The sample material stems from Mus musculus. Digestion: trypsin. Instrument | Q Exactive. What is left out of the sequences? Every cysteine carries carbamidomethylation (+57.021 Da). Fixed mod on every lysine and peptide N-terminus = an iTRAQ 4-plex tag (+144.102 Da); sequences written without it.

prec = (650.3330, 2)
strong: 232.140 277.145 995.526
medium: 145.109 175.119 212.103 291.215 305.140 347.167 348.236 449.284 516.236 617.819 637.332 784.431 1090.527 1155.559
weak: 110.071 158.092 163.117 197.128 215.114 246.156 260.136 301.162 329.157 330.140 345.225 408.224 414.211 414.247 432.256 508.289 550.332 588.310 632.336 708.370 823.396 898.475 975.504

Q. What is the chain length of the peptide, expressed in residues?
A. 9 amino acid residues.

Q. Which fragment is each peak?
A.
- intact tag, 145.109
- a1, 277.145
- y1, 291.215
- b1, 305.140
- y2, 348.236
- y3-NH3, 432.256
- y3, 449.284
- b3, 516.236
- y4, 550.332
- y6, 784.431
- y7, 898.475
- y8, 995.526

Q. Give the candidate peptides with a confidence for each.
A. CPNFSTTGK
Chance of being right: 99%

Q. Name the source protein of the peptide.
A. Flavin-containing monooxygenase 3 (Fmo3, P97501), residues 116 to 124.

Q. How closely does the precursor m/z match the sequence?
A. By calculation the m/z is 650.3339, which means an error of -1.4 ppm.